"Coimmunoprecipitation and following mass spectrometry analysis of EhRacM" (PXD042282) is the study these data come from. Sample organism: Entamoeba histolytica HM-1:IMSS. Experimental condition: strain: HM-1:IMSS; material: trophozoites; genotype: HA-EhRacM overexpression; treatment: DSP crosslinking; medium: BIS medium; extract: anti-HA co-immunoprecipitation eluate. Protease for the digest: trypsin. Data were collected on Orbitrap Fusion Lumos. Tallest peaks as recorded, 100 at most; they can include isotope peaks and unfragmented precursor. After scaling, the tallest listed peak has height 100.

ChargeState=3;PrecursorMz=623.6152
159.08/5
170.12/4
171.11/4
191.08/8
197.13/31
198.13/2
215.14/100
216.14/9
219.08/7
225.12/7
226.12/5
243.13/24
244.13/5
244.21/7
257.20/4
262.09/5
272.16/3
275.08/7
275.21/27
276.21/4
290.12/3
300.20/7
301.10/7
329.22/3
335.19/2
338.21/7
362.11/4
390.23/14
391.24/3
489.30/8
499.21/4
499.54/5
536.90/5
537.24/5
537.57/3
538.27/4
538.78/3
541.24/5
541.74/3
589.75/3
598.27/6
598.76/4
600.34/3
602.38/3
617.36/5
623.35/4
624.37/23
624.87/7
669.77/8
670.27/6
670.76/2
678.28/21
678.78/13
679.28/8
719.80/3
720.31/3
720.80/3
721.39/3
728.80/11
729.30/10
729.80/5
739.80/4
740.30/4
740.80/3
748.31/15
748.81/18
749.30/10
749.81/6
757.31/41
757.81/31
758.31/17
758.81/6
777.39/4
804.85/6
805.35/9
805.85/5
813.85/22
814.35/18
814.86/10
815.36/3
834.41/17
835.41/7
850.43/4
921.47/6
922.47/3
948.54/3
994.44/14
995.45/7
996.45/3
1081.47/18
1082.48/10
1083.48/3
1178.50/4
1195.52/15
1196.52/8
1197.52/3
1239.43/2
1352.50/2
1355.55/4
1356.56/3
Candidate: EILGTC[Carbamidomethyl]NSC[Carbamidomethyl]GC[Carbamidomethyl]QVDKK
ID confidence: almost certain
Mods: carbamidomethylation on C6, carbamidomethylation on C9 and carbamidomethylation on C11 | Elemental formula: C73H125N23O28S3 | Intensity explained: 78% | Bond coverage: 13 of 15 | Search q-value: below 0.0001 | Protein: 60S ribosomal protein L12, putative (EHI_030710, C4M1E1) | Position in protein: 133-148 | Organism: Entamoeba histolytica
Ion assignments: a2 (215.14), y13(2+) (757.31), y13(2+) iso1 (757.81), y2 (275.21), b2 (243.13), y14(2+) (813.85), y11(2+) (678.28), y14(2+) iso1 (814.35), y13-17(2+) (748.81), y9 (1081.47), y7 (834.41), y13(2+) iso2 (758.31), y10 (1195.52), y13-18(2+) (748.31), y3 (390.23), y8 (994.44), y11(2+) iso1 (678.78), y12(2+) (728.80), y12(2+) iso1 (729.30), y13-17(2+) iso1 (749.30), y14(2+) iso2 (814.86), y9 iso1 (1082.48), a2 iso1 (216.14), y14-17(2+) (805.35), y11-17(2+) (669.77), y11(2+) iso2 (679.28), y10 iso1 (1196.52), y4 (489.30), b2-18 (225.12), int. C[Carbamidomethyl]N (275.08), y8 iso1 (995.45), b3-18 (338.21), y7 iso1 (835.41), y14-18(2+) (804.85), y13(2+) iso3 (758.81), y10(2+) (598.27), y13-17(2+) iso2 (749.81), y11-17(2+) iso1 (670.27), y9(2+) (541.24), int. GT (159.08), int. TC[Carbamidomethyl] (262.09), y5 (617.36), y12(2+) iso2 (729.80), y14-17(2+) iso1 (805.85), int. DK (244.13), y10-17 (1178.50), int. LG (171.11), y10(2+) iso1 (598.76), y2-18 (257.20), y11 (1355.55), y6 (777.39), int. C[Carbamidomethyl]NS (362.11), y2 iso1 (276.21), y9 iso2 (1083.48), y14(2+) iso3 (815.36), y8 iso2 (996.45), y10 iso2 (1197.52), y5-17 (600.34), y9(2+) iso1 (541.74), int. LGT (272.16), y3 iso1 (391.24), y10-17(2+) (589.75), y11 iso1 (1356.56), y12-18(2+) (719.80), y11-17(2+) iso2 (670.76)